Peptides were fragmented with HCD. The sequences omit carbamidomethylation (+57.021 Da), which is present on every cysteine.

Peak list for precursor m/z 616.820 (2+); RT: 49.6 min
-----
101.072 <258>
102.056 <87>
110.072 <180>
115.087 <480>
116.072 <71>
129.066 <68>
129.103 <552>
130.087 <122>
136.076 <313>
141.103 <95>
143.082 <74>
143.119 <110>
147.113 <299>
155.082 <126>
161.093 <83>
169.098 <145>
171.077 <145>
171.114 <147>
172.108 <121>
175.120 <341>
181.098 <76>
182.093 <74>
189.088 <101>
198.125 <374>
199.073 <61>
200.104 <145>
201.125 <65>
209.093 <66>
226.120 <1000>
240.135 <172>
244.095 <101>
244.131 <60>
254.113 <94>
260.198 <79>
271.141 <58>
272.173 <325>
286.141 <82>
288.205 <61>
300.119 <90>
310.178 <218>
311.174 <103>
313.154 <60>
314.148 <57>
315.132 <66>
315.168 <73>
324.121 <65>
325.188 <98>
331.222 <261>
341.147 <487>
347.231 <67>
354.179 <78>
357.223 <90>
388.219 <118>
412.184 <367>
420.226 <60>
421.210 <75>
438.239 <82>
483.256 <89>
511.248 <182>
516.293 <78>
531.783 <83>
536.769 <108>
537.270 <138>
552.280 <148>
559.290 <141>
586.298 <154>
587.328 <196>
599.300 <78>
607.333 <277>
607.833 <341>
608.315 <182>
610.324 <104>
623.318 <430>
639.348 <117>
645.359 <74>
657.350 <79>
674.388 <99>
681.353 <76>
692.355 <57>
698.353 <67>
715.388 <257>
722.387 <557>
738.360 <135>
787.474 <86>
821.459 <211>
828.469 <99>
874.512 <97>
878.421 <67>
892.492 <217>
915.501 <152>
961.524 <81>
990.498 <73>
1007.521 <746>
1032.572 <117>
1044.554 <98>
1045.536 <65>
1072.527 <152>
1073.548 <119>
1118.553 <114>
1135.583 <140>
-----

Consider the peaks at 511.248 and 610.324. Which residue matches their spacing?
The difference is 99.076, which corresponds to valine (V), residue mass 99.068.

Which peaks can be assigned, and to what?
Q immonium 101.072; y1-H2O 129.103; y1-NH3 130.087; Y immonium 136.076; internal AV-CO 143.119; y1 147.113; internal AV 171.114; a2 198.125; b2-NH3 209.093; b2 226.120; internal QD 244.095; internal DAV 286.141; y2 310.178; a3 313.154; internal ANQ 314.148; internal QDA 315.132; b3-NH3 324.121; b3 341.147; b4 412.184; y3-H2O 420.226; y3-NH3 421.210; y3 438.239; a5 483.256; b5 511.248; y4 552.280; y10-H2O++ 559.290; b6 610.324; y5 623.318; y6 722.387; y7 821.459; y8 892.492; y9-NH3 990.498; y9 1007.521; y10-NH3 1118.553; y10 1135.583

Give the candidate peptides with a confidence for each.
PQDAVVANQYK, probability 99%

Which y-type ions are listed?
y1, y2, y3, y4, y5, y6, y7, y8, y9 and y10.